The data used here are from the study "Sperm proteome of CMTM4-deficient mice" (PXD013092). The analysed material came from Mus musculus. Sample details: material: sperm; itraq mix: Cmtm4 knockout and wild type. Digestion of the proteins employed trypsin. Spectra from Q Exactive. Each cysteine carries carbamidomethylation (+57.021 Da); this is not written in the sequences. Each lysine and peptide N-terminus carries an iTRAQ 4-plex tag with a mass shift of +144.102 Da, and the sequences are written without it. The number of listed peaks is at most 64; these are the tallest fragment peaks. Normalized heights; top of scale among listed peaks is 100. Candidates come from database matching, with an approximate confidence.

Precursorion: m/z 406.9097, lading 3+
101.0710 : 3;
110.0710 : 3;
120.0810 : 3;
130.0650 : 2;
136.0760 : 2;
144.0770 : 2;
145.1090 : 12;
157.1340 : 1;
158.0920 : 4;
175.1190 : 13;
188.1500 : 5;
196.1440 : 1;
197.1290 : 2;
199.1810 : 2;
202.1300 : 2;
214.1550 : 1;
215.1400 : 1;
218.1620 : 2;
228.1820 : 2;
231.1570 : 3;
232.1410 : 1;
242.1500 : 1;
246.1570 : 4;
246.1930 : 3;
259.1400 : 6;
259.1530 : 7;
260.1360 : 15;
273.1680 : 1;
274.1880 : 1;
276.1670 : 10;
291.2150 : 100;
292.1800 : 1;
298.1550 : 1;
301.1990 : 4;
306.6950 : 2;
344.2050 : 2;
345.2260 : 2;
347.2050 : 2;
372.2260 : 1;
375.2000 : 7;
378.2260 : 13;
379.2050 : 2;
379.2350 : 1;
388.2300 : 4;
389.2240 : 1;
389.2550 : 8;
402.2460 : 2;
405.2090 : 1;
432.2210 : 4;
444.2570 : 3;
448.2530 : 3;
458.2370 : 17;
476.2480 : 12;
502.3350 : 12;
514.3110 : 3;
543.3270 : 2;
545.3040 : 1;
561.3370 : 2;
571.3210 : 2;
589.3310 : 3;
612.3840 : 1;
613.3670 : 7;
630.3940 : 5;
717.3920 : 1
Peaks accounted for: 101.0710 -> Imm-Q | 145.1090 -> intact tag | 158.0920 -> y1-NH3 | 175.1190 -> y1 | 218.1620 -> a1 | 246.1570 -> b1 | 259.1400 -> y2-NH3 | 276.1670 -> y2 | 306.6950 -> y5-H2O^2 | 347.2050 -> a2 | 372.2260 -> y3-NH3 | 375.2000 -> b2 | 389.2550 -> y3 | 448.2530 -> a3 | 458.2370 -> b3-H2O | 476.2480 -> b3 | 502.3350 -> y4 | 561.3370 -> a4 | 571.3210 -> b4-H2O | 589.3310 -> b4 | 612.3840 -> y5-H2O | 613.3670 -> y5-NH3 | 630.3940 -> y5 | 717.3920 -> b5
Likeliest peptide: TETIQLITR
Chance of being right: 99%
Mods: only the fixed ones | Mass error: -2.3 ppm | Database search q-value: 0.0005 | Measured neutral mass: 1217.707 Da | Order not shown by the fragments: none